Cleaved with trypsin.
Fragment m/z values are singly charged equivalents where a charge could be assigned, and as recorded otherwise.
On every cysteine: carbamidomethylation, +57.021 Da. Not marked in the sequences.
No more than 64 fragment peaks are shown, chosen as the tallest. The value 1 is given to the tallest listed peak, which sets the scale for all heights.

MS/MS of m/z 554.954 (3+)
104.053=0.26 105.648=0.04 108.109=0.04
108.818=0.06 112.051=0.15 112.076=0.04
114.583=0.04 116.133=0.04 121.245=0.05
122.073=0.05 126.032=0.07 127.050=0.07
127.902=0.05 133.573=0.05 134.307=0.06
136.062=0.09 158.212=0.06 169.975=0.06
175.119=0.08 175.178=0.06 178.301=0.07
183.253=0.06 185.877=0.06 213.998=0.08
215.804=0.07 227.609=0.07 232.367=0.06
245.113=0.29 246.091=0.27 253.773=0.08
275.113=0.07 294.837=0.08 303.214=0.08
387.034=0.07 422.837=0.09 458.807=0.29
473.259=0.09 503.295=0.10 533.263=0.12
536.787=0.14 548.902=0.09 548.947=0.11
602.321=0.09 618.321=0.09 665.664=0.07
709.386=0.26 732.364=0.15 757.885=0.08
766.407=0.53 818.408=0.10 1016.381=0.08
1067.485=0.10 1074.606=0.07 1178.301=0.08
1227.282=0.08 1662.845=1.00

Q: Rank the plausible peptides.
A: MNTLKETLNDAEKR (99%)

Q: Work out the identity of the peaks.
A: 104.053 -> Imm-M, 175.119 -> y1, 246.091 -> b2, 303.214 -> y2, 473.259 -> y12(3+), 503.295 -> y4, 548.947 -> precursor-H2O(3+), 602.321 -> y10(2+), 618.321 -> y5, 709.386 -> y12(2+), 732.364 -> y6, 766.407 -> y13(2+), 818.408 -> b7, 1662.845 -> precursor